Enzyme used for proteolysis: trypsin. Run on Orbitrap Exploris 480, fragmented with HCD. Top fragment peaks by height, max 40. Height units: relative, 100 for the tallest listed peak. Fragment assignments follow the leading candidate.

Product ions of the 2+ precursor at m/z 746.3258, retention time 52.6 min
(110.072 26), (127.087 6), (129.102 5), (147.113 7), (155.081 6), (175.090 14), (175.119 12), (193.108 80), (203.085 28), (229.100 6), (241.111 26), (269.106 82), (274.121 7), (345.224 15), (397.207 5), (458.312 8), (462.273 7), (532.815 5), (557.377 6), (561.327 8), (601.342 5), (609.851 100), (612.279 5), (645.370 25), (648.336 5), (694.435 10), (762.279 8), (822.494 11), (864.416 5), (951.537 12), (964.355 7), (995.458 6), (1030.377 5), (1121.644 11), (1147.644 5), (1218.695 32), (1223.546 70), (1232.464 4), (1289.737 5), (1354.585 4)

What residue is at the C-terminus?
K = lysine.

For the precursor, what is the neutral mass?
The m/z less the proton mass (1.00728), all multiplied by 2, is 1490.637 Da.

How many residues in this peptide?
Its length is 13 residues.

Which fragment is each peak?
147.113 → y1
462.273 → y4
648.336 → y6
864.416 → y8
995.458 → y9
1223.546 → y11
612.279 → y11²⁺
1354.585 → y12
269.106 → b2
1030.377 → b9
1232.464 → b11
129.102 → y1-H2O
241.111 → a2
110.072 → H immonium

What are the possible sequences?
HMPMMTDADMALK
P(correct): 99%

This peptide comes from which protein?
Catalase-peroxidase (katG, A1B4Z0), residues 371 to 383.